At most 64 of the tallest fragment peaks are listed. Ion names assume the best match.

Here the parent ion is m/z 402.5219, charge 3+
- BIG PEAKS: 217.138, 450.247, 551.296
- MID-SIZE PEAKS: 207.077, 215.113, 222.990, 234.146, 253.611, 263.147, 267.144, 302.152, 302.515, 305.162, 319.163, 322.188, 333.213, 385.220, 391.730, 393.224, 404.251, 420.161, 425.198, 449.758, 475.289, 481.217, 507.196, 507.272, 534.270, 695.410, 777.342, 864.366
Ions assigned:
777.342: y(6)
864.366: y(7)
481.217: y(8)++
217.138: a(2)
Peptide candidates:
* MIPSLC[Cysteinyl]THGK [0.35]
Precursor neutral mass: 1204.544 Da

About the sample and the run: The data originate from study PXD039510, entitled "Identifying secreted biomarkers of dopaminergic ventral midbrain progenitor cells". Origin (species): Homo sapiens. Sample conditions: method: label-free LC-MS/MS, Q Exactive HF-X. Proteins were cut into peptides with trypsin. Fragmentation was done with HCD.